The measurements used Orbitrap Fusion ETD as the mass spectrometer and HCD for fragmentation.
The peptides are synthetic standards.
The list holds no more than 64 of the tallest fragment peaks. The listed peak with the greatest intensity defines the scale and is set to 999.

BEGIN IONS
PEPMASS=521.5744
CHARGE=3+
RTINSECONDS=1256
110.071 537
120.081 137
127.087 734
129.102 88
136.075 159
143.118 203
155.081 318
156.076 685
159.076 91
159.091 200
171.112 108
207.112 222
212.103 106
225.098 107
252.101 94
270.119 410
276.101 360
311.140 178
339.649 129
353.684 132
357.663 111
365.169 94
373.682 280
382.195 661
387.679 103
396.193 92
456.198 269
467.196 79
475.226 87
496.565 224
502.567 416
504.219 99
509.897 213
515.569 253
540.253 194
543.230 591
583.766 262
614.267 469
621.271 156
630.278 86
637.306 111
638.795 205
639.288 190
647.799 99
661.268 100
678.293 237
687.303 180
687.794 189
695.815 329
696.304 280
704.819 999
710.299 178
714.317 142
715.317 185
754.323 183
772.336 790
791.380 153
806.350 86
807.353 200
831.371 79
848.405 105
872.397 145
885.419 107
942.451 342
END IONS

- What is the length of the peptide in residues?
  Residues: 15.

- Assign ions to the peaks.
    156.076 y1
  270.119 y2
  456.198 y3
  543.230 y4
  614.267 y5
  715.317 y6
  772.336 y7
  885.419 y8
  540.253 y10^2+
  583.766 y11^2+
  647.799 y12^2+
  704.819 y13^2+
  502.567 y14^3+
  155.081 b2
  621.271 b6
  311.140 b6^2+
  678.293 b7
  339.649 b7^2+
  791.380 b8
  396.193 b8^2+
  848.405 b9
  475.226 b10^2+
  754.323 y7-H2O
  639.288 y12-NH3^2+
  696.304 y13-NH3^2+
  252.101 b3-NH3
  661.268 b7-NH3
  387.679 b8-NH3^2+
  831.371 b9-NH3
  695.815 b14-NH3^2+
  127.087 a2
  515.569 precursor-H2O^3+
  143.118 int. GI-CO
  159.076 int. GT
  171.112 int. GI
  212.103 int. PN
  225.098 int. SH
  467.196 int. NQSH
  110.071 immonium H
  159.091 immonium W

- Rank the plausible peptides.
  GPNQSHGIGTASWNH (almost certain, 99%)